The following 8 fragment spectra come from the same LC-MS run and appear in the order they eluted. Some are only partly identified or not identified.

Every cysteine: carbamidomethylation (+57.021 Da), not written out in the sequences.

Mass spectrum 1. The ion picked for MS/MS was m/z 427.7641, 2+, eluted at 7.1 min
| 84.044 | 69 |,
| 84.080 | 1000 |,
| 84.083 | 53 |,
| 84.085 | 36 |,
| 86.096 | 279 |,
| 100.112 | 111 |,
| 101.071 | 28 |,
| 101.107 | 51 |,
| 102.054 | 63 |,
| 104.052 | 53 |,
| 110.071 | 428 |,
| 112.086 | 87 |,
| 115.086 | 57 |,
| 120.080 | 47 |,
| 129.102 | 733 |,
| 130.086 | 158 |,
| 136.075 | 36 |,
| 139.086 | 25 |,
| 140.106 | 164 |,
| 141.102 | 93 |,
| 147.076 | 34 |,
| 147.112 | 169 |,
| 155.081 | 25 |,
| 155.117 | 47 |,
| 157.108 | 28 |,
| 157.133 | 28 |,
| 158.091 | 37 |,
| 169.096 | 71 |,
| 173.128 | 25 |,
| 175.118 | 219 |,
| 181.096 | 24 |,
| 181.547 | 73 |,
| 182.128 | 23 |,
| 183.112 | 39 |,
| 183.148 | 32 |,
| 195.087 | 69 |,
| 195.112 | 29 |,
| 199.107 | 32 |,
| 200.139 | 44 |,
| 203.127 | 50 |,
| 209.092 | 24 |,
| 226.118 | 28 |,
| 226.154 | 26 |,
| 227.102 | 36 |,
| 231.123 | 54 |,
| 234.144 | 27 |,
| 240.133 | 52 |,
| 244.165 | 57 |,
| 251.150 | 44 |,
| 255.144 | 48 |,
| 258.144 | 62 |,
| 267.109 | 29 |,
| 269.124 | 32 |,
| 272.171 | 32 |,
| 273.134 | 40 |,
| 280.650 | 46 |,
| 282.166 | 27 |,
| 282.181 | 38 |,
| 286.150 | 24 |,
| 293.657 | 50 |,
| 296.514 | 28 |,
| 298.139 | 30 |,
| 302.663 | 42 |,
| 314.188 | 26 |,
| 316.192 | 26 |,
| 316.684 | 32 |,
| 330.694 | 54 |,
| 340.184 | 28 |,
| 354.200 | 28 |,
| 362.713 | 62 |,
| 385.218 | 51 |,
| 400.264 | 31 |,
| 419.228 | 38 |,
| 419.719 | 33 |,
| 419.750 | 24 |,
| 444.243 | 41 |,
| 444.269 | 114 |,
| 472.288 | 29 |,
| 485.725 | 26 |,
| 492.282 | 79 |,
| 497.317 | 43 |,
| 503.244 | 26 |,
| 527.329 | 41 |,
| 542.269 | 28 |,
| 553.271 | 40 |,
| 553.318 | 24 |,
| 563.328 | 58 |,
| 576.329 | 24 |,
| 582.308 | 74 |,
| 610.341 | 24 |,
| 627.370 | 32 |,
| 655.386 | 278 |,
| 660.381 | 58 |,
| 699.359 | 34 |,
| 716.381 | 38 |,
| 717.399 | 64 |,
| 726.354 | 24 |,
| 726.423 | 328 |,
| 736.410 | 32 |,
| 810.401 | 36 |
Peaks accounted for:
175.118	y1 +R
272.171	y2 +P
527.329	y4 +AK[Propionyl]
655.386	y6 +GA
726.423	y7 +A
200.139	b2 +KA
157.108	y1-H2O
158.091	y1-NH3
255.144	y2-NH3
182.128	b2-H2O
183.112	b2-NH3
240.133	b3-NH3
101.107	a1
84.080	immonium K-NH3
112.086	immonium R-NH3
Putative peptide: KAGAAK[Propionyl]PR (confidence 0.85)

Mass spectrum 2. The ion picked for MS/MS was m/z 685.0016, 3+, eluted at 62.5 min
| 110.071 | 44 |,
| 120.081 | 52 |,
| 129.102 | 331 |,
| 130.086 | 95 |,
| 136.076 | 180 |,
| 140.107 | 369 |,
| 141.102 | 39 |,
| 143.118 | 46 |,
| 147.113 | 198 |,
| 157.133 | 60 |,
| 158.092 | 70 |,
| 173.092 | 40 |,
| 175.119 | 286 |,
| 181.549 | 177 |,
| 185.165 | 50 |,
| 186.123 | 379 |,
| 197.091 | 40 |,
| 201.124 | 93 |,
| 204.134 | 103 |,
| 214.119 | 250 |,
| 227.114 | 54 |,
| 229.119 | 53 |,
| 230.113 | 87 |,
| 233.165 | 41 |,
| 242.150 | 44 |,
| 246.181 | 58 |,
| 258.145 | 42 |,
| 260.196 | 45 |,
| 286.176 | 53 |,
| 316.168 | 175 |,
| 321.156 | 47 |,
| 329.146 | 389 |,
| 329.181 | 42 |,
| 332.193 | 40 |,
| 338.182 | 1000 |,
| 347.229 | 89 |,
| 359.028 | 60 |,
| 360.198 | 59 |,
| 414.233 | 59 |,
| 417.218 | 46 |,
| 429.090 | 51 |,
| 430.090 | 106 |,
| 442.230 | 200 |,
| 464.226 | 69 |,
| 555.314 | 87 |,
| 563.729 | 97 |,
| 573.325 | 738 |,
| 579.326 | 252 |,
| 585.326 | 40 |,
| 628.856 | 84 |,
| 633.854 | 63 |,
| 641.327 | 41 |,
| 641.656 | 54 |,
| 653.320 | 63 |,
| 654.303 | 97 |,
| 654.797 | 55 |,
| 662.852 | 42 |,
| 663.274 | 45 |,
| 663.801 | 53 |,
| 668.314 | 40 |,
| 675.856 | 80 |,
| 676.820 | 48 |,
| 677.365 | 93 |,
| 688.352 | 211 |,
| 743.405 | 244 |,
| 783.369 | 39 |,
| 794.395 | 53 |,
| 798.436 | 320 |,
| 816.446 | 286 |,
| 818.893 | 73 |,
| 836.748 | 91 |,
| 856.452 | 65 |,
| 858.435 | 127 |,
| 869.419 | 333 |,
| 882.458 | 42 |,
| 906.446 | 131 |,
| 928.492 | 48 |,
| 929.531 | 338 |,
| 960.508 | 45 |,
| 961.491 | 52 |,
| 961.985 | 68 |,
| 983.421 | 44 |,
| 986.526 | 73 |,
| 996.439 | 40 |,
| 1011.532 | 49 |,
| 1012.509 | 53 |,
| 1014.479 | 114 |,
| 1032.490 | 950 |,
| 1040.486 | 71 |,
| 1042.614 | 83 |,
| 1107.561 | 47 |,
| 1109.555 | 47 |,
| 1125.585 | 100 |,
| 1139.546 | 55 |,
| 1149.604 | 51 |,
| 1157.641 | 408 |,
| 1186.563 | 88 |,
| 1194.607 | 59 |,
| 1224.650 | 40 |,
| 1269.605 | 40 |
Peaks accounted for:
147.113	y1 +K
204.134	y2 +G
332.193	y3 +Q
743.405	y7
858.435	y8 +D
986.526	y9 +K
1149.604	y10 +Y
783.369	y14²⁺
818.893	y15²⁺ +A
869.419	y16²⁺ +T
961.491	y17²⁺ +K[Propionyl]
316.168	b2 +MK[Propionyl]
417.218	b3 +T
129.102	y1-H2O
130.086	y1-NH3
186.123	y2-H2O
136.076	immonium Y
961.985	y17²⁺ iso1
Putative peptide: MK[Propionyl]TATDEAYKDPSNLQGK (confidence 0.40)

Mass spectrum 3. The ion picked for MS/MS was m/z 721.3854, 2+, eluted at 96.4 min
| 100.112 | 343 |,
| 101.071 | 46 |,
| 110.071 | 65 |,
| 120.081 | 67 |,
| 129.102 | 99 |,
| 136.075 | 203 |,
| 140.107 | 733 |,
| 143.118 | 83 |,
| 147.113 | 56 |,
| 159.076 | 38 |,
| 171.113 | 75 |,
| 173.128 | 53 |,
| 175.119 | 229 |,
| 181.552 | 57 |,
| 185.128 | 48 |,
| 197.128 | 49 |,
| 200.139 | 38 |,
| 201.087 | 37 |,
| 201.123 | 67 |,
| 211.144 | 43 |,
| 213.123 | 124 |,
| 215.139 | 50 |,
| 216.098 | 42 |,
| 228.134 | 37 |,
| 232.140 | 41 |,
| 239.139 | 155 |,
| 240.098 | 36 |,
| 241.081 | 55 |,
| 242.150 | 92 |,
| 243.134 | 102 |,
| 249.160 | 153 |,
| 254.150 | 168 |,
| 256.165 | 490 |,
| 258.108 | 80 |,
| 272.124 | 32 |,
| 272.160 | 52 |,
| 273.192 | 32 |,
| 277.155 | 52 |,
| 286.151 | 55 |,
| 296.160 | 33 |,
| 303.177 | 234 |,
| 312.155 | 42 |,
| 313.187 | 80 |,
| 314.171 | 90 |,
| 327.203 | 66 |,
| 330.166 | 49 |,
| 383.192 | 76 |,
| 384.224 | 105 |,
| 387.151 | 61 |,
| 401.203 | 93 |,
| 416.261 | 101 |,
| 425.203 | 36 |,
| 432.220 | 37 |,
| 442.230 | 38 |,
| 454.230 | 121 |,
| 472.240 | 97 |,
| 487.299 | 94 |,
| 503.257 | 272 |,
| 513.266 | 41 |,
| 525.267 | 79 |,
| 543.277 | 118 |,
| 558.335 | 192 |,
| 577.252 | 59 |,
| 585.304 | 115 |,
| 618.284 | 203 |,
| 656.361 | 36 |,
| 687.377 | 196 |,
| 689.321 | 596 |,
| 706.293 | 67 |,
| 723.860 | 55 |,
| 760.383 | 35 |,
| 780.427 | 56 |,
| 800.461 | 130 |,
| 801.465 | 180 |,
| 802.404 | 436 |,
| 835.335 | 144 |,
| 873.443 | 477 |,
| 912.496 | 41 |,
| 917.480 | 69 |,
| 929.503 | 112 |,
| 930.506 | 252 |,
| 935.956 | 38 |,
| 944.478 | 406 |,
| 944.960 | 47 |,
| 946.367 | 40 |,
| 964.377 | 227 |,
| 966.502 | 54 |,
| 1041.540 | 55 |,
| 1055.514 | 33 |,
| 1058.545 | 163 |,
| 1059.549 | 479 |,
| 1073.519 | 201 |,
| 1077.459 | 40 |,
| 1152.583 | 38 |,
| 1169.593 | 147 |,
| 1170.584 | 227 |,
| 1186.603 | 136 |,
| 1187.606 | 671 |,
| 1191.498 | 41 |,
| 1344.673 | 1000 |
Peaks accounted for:
175.119	y1 +R
303.177	y2 +Q
416.261	y3 +L
487.299	y4 +A
558.335	y5 +A
687.377	y6 +E
800.461	y7 +L
929.503	y8 +E
1058.545	y9 +E
1186.603	y10 +Q
256.165	b2 +AK[Propionyl]
384.224	b3 +Q
513.266	b4 +E
286.151	y2-NH3
239.139	b2-NH3
272.124	int(EAA)
296.160	int(LEA-H2O)
313.187	int(ALQ)
314.171	int(LEA)
387.151	int(QEE)
442.230	int(K[Propionyl]QE)
101.071	immonium Q
Putative peptide: AK[Propionyl]QEELEAALQR (confidence 0.90)

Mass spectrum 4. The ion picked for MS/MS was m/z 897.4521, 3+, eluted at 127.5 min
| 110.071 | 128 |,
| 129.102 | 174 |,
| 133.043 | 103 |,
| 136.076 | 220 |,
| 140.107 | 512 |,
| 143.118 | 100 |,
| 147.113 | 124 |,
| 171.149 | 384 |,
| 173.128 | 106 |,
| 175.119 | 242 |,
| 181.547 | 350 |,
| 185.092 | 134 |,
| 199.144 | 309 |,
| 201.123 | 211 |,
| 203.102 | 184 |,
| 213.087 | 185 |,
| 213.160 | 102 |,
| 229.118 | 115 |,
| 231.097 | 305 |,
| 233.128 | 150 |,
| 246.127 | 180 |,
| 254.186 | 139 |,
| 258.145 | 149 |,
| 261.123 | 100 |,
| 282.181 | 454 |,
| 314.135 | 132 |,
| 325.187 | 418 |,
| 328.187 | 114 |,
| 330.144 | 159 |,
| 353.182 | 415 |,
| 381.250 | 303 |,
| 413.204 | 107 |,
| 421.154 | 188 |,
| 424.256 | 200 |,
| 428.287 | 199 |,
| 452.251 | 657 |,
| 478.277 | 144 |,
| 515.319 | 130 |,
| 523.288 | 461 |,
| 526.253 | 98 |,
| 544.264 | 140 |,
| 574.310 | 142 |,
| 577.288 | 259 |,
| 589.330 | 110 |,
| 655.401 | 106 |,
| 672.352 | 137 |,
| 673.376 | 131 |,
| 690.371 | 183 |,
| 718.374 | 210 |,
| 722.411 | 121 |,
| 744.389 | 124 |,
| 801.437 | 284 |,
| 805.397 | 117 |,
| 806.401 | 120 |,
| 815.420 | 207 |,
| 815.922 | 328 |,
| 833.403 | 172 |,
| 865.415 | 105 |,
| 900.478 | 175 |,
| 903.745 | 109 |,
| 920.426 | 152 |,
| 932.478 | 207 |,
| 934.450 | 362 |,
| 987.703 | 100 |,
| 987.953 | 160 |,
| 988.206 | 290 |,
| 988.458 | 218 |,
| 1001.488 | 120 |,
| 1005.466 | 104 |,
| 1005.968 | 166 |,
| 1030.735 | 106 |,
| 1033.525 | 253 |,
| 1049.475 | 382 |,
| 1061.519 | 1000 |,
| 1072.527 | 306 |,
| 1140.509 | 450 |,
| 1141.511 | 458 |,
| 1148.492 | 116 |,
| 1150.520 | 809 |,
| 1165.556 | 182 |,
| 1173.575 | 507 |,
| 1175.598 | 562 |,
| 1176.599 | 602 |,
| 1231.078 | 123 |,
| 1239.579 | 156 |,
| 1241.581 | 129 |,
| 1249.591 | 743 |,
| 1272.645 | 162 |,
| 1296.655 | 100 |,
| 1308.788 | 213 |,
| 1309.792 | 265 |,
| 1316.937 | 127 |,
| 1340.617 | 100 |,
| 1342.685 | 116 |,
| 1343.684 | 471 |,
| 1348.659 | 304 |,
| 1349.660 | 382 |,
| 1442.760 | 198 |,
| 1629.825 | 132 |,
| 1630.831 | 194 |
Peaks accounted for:
175.119	y1 +R
589.330	y5
718.374	y6 +E
833.403	y7 +D
934.450	y8 +T
1049.475	y9 +D
1150.520	y10 +T
1249.591	y11 +V
1348.659	y12 +V
1629.825	y14 +PK[Propionyl]
815.420	y14²⁺
574.310	b5
673.376	b6 +V
801.437	b7 +Q
932.478	b8 +M
1061.519	b9 +E
1342.685	b11 +PK[Propionyl]
328.187	b6-H2O²⁺
1033.525	a9
381.250	int(PK[Propionyl]V)
815.922	y14²⁺ iso1
1349.660	y12 iso1
1630.831	y14 iso1
Putative peptide: RGVFNVQMEPK[Propionyl]VVTDTDETELAR (confidence 0.90)

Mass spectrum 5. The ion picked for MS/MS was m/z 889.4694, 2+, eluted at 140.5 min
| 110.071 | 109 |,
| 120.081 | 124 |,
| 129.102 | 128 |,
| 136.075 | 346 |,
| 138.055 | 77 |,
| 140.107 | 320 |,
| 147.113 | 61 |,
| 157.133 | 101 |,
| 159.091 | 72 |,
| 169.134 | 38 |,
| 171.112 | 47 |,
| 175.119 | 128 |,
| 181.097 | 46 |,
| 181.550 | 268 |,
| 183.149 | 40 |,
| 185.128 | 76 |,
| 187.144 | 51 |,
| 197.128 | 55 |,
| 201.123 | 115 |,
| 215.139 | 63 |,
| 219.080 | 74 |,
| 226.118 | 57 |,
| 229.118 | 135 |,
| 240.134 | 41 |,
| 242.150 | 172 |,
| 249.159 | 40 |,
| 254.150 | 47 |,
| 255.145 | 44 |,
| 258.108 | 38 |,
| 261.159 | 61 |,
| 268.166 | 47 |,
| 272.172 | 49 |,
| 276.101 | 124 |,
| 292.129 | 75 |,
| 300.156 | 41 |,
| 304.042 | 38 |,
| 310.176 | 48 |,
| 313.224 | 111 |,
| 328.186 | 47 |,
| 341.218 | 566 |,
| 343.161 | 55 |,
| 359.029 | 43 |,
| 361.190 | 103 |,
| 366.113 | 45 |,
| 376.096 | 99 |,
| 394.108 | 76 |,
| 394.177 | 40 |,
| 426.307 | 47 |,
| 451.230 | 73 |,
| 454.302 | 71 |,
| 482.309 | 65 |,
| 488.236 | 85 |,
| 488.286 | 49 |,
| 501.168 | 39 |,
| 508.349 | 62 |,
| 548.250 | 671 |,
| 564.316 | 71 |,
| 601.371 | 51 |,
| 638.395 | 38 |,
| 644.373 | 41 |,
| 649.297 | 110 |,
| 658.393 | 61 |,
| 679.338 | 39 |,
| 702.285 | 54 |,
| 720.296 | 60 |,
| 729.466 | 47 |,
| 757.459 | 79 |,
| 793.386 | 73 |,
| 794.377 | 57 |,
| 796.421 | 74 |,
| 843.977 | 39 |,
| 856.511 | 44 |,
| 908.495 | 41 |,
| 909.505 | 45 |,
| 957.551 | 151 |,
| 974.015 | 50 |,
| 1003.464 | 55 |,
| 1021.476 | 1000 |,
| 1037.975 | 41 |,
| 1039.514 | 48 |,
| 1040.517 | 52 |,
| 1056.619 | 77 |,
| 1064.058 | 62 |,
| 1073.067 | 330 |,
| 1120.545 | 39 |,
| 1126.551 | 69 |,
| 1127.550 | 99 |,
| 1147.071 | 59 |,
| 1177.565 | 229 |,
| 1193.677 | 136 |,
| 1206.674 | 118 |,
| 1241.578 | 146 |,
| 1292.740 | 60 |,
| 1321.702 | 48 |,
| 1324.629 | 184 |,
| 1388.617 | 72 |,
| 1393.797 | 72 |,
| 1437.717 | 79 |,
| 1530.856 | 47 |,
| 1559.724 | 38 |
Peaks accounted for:
147.113	y1 +K
394.177	y3 +CS
548.250	y5 +PG
649.297	y6 +T
1021.476	y10
1120.545	y11 +V
1177.565	y12 +G
1324.629	y13 +F
1437.717	y14 +L
242.150	b2 +K[Propionyl]G
341.218	b3 +V
454.302	b4 +L
601.371	b5 +F
658.393	b6 +G
757.459	b7 +V
129.102	y1-H2O
1003.464	y10-H2O
157.133	a1
313.224	a3
426.307	a4
729.466	a7
226.118	int(PGA)
254.150	int(GVP)
120.081	immonium F
Putative peptide: K[Propionyl]GVLFGVPGAFTPGCSK (confidence 0.90)

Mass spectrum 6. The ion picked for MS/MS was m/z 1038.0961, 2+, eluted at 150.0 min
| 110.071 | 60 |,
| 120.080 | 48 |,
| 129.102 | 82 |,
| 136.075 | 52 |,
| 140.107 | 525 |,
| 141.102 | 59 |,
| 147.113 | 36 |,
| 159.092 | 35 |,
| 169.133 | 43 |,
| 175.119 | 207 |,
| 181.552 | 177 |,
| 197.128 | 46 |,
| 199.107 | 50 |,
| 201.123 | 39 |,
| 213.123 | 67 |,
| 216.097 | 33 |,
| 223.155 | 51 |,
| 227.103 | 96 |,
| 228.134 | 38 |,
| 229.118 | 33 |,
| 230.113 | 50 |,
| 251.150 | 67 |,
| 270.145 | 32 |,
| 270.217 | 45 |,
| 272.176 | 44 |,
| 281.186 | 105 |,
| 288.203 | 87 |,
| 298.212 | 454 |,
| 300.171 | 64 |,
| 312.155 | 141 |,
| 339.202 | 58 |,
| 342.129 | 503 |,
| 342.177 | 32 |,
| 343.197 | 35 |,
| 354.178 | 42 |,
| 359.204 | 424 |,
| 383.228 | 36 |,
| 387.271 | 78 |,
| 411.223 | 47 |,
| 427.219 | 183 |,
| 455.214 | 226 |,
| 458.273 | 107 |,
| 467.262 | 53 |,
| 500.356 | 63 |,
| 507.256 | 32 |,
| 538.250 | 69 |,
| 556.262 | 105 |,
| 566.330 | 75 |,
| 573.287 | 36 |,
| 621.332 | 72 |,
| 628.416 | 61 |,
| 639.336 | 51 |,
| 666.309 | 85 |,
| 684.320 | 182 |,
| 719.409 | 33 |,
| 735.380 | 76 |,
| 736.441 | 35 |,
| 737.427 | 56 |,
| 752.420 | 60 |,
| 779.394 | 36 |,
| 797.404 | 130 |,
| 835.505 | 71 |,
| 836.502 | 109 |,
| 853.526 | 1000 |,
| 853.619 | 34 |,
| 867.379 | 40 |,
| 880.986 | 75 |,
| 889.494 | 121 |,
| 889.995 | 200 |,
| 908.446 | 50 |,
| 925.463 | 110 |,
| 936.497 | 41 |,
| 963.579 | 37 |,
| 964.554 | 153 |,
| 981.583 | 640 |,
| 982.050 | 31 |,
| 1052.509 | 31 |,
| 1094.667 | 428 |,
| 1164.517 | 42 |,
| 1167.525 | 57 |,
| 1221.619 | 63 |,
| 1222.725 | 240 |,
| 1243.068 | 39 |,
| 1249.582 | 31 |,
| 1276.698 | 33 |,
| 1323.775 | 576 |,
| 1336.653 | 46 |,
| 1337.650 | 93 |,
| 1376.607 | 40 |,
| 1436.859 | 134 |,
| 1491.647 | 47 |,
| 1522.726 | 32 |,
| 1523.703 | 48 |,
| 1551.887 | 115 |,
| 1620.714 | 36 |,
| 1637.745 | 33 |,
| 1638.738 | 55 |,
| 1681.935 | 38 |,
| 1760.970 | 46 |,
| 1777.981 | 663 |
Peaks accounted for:
175.119	y1 +R
288.203	y2 +L
387.271	y3 +V
500.356	y4 +L
628.416	y5 +Q
853.526	y7 +PQ
981.583	y8 +Q
1094.667	y9 +I
1222.725	y10 +Q
1323.775	y11 +T
1436.859	y12 +I
1551.887	y13 +D
1777.981	y15 +PE
889.494	y15²⁺
298.212	b2 +LK[Propionyl]
639.336	b5 +PED
752.420	b6 +I
836.502	y7-NH3
964.554	y8-NH3
880.986	y15-NH3²⁺
281.186	b2-NH3
270.217	a2
199.107	int(PE-CO)
201.123	int(DI-CO)
227.103	int(PE)
229.118	int(DI)
230.113	int(TQ)
339.202	int(IQP)
342.129	int(PED)
343.197	int(ITQ)
354.178	int(QPQ)
411.223	int(K[Propionyl]PE)
455.214	int(PEDI)
467.262	int(QIQP)
556.262	int(PEDIT)
566.330	int(PQQLV)
684.320	int(PEDITQ)
889.995	y15²⁺ iso1
Putative peptide: LK[Propionyl]PEDITQIQPQQLVLR (confidence 0.90)

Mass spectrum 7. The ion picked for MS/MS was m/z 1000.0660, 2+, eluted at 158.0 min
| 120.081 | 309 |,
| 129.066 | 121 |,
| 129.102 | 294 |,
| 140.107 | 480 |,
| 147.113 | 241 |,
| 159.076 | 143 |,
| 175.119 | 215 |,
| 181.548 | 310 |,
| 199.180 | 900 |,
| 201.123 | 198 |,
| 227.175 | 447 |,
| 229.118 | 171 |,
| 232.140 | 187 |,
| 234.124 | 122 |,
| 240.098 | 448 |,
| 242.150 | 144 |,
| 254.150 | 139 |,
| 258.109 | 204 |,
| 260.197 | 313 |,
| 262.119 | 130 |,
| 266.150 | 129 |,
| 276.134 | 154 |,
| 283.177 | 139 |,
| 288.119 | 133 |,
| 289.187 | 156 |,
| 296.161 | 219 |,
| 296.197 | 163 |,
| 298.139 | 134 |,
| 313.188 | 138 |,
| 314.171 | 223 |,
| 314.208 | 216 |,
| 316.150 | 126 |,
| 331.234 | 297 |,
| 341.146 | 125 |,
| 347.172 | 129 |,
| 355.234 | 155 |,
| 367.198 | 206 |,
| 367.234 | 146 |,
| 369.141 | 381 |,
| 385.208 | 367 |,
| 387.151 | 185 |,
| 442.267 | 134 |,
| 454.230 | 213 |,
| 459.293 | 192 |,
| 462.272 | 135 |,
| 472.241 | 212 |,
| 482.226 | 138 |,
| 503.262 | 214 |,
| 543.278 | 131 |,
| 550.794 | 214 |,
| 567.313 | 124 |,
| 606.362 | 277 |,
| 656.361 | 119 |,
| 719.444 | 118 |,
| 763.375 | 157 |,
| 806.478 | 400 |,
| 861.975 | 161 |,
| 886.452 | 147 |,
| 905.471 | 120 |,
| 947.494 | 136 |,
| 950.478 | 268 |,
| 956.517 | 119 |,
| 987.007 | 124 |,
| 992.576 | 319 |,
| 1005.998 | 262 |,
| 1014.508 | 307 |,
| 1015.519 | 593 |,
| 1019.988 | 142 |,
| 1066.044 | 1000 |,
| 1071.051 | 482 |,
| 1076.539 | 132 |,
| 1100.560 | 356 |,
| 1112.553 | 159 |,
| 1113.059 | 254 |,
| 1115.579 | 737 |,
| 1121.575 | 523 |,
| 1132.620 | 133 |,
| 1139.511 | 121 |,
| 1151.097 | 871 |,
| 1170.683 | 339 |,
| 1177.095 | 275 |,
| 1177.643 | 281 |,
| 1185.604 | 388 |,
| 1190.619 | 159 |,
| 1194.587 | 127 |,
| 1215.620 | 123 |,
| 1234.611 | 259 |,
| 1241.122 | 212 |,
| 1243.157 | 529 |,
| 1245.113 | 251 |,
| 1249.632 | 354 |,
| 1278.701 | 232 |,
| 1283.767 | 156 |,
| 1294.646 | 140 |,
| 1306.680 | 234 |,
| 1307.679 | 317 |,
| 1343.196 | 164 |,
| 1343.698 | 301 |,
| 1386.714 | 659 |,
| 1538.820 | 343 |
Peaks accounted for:
147.113	y1 +K
289.187	y3 +AA
1170.683	y10
1283.767	y11 +L
229.118	b2 +ID
316.150	b3 +S
129.102	y1-H2O
298.139	b3-H2O
201.123	a2
Putative peptide: IDSLSAQLSQLQK[Propionyl]QLAAK isolated at M+1 (confidence 0.30); or IDSLSAQLSQLQKQLAAK[Propionyl] isolated at M+1 (confidence 0.10)
The fragments leave the site open.

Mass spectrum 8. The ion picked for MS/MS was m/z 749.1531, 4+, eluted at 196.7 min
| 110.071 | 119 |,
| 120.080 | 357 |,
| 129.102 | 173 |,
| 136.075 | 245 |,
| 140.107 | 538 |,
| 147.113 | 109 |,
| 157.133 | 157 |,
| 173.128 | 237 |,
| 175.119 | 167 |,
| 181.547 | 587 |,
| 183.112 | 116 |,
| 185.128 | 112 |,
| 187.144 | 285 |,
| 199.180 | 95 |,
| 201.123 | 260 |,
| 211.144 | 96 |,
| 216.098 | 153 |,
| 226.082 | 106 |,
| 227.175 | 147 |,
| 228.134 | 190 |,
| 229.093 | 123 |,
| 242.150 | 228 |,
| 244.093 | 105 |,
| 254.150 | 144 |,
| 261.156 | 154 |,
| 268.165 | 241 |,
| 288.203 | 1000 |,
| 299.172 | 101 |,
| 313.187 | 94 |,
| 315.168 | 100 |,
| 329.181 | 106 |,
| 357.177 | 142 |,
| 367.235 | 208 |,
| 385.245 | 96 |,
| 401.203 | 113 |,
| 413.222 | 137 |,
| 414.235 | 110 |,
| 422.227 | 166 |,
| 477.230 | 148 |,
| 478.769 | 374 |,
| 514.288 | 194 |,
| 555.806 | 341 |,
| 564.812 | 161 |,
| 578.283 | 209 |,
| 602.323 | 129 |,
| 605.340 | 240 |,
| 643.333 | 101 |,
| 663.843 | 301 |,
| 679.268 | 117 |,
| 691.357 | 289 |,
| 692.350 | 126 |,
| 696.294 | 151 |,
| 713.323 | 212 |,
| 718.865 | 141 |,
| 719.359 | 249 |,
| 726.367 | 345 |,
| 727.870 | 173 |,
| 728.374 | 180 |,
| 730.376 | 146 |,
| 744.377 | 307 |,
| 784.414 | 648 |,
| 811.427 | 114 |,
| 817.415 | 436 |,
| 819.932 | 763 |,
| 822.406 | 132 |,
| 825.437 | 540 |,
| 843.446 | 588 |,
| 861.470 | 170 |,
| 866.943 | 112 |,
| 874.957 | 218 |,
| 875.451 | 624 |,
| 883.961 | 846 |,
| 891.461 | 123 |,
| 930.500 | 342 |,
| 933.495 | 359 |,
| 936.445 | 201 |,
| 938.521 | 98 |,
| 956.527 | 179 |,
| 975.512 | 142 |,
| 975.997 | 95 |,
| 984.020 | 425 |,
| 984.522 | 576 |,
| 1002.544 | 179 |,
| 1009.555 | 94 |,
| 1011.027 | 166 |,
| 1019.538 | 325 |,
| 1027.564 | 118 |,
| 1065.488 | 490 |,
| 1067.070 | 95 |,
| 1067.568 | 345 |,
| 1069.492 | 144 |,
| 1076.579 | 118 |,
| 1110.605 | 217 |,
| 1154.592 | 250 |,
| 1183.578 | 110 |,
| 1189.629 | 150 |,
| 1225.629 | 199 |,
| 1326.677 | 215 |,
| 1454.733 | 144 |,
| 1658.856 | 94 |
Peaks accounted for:
175.119	y1 +R
288.203	y2 +L
602.323	y5 +QAD
817.415	y7 +SQ
930.500	y8 +L
1067.568	y9 +H
1154.592	y10 +S
1225.629	y11 +A
1326.677	y12 +T
663.843	y12²⁺
1454.733	y13 +Q
727.870	y13²⁺
784.414	y14²⁺ +L
819.932	y15²⁺ +A
883.961	y16²⁺ +Q
933.495	y17²⁺ +V
984.020	y18²⁺ +T
1019.538	y19²⁺ +A
201.123	b2 +LS
385.245	b3 +K[Propionyl]
514.288	b4 +E
643.333	b5 +E
744.377	b6 +T
843.446	b7 +V
422.227	b7²⁺
956.527	b8 +L
478.769	b8²⁺
1027.564	b9 +A
564.812	b10²⁺ +T
718.865	y13-H2O²⁺
719.359	y13-NH3²⁺
874.957	y16-H2O²⁺
875.451	y16-NH3²⁺
975.512	y18-NH3²⁺
1011.027	y19-NH3²⁺
1067.070	y20-H2O²⁺
183.112	b2-H2O
367.235	b3-H2O
726.367	b6-H2O
825.437	b7-H2O
413.222	b7-H2O²⁺
938.521	b8-H2O
1009.555	b9-H2O
1110.605	b10-H2O
555.806	b10-H2O²⁺
605.340	b11-H2O²⁺
173.128	a2
157.133	int(LA-CO)
185.128	int(LA)
216.098	int(SQ)
228.134	int(VQ)
242.150	int(LQ)
299.172	int(VQA)
313.187	int(QAL)
329.181	int(TVQ)
401.203	int(SK[Propionyl]E)
414.235	int(ALQT)
110.071	immonium H
728.374	y13²⁺ iso1
984.522	y18²⁺ iso1
Putative peptide: LSK[Propionyl]EETVLATVQALQTASHLSQQADLR (confidence 0.90)

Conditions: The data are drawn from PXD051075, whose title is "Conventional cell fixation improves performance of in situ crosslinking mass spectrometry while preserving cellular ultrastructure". The study's record names Escherichia coli and Homo sapiens. The study tests whether pre-fixing cells with 4% formaldehyde, optionally followed by Triton X-100 permeabilization, preserves cell structure and improves in situ protein labeling and crosslinking for crosslinking mass spectrometry. These runs are monovalent NHS-ester labeling experiments in A549 lung carcinoma cells, comparing live cells with formaldehyde-fixed and fixed plus permeabilized cells, to measure the percent of the proteome labeled. Recorded for this sample: strain: A549; material: cells; treatment: 4% formaldehyde fixation; dose: 1 mM labeling reagent; time: 30 min labeling; medium: Ham's F-12K with 10% FBS. Digest: trypsin. The instrument in this experiment was Orbitrap Eclipse; ions were fragmented by HCD.